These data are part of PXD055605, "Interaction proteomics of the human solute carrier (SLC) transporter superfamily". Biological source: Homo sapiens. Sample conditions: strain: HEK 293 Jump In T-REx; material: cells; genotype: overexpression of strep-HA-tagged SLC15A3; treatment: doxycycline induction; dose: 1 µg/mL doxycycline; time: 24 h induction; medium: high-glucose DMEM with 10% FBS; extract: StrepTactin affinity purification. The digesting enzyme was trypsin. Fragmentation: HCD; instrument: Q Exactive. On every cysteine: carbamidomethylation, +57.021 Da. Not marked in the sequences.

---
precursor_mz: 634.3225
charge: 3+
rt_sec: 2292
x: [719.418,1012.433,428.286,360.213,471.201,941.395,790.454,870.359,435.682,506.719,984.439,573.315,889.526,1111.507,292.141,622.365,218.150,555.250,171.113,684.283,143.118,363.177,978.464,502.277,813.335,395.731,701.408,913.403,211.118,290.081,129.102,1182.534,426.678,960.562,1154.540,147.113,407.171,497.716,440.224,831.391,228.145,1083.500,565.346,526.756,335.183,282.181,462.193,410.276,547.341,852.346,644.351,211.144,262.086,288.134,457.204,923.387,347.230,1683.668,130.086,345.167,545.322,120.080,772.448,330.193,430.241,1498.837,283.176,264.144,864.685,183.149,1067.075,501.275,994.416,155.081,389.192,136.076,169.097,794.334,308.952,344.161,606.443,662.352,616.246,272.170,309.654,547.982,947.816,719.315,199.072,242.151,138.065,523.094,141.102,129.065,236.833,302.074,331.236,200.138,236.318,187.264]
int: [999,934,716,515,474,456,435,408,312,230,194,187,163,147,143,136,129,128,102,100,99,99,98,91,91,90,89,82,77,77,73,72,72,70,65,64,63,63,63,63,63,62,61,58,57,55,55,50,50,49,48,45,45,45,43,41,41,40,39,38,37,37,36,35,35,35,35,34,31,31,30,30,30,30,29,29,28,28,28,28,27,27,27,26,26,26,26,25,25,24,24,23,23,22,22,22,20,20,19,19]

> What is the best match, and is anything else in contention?
ARPDDEEGAAVAPGHPLAK
Confidence: 99%
Alternative assignments: none close

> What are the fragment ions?
y1: 147.113
y2: 218.150
y3: 331.236
y4: 428.286
y5: 565.346
y5^2: 283.176
y6: 622.365
y7: 719.418
y7^2: 360.213
y8: 790.454
y8^2: 395.731
y9: 889.526
y10: 960.562
b2: 228.145
b4: 440.224
b5: 555.250
b7: 813.335
b7^2: 407.171
b8: 870.359
b8^2: 435.682
b9: 941.395
b9^2: 471.201
b10: 1012.433
b10^2: 506.719
b11: 1111.507
b12: 1182.534
y1-H2O: 129.102
y1-NH3: 130.086
y2-H2O: 200.138
y4-H2O: 410.276
b2-NH3: 211.118
b8-H2O: 852.346
b8-H2O^2: 426.678
b9-H2O: 923.387
b9-H2O^2: 462.193
b10-H2O: 994.416
b10-H2O^2: 497.716
a9: 913.403
a10: 984.439
a11: 1083.500
a12: 1154.540
int GA: 129.065
int AP-CO: 141.102
int AV-CO: 143.118
int PG: 155.081
int AP: 169.097
int AV: 171.113
int PL-CO: 183.149
int PL: 211.144
int AAV: 242.151
int PLA: 282.181
int PGH: 292.141
int APGH: 363.177
int PGHP: 389.192
int PGHPL: 502.277
int PGHPLA: 573.315

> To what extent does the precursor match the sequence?
Theory gives m/z 634.3219; the error is then +0.9 ppm.

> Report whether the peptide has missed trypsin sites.
None were missed.